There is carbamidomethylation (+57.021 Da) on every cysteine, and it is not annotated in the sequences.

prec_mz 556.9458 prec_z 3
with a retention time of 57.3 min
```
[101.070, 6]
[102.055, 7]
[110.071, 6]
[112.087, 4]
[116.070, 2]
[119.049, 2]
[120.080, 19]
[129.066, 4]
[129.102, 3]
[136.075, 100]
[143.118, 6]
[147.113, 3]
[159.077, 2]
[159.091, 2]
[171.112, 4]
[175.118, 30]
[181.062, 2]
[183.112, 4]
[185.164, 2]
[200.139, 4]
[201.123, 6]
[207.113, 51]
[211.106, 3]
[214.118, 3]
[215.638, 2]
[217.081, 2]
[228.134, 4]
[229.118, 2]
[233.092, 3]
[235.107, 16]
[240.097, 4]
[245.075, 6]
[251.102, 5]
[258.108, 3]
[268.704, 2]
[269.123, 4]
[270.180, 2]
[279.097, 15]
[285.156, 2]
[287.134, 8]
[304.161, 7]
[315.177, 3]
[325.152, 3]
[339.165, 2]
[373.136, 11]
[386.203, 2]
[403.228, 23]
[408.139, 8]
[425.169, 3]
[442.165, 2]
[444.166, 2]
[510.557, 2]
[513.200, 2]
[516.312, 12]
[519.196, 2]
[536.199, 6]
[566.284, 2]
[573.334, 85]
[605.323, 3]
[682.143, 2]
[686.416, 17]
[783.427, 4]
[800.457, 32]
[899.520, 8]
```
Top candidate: AYYDEQVNIGLVER [0.99]
Elemental formula: C74H113N19O25 | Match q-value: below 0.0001 | Observed mass: 1667.816 Da
Peak annotations:
ion	m/z
immonium Q	101.070
immonium E	102.055
immonium R-NH3	112.087
immonium Y	136.075
internal IG-CO	143.118
internal IG	171.112
y1	175.118
internal QV-CO	200.139
internal VE-CO	201.123
a2	207.113
internal VE-H2O	211.106
internal VN	214.118
internal DE-CO	217.081
internal QV	228.134
internal VE	229.118
b2	235.107
internal EQ-H2O	240.097
internal DE	245.075
internal YD-CO	251.102
internal EQ	258.108
internal GLV	270.180
internal YD	279.097
internal NIG	285.156
y2-NH3	287.134
y2	304.161
internal DEQ	373.136
y3-NH3	386.203
y3	403.228
internal YDE	408.139
b4	513.200
y4	516.312
internal YDEQ	536.199
y5	573.334
y6	686.416
y7-NH3	783.427
y7	800.457
y8	899.520

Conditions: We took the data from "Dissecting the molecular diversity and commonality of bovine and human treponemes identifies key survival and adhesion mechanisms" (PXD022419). Sample conditions: material: cell pellet. Protein cleavage by trypsin. Measurements were performed with Q Exactive as the instrument.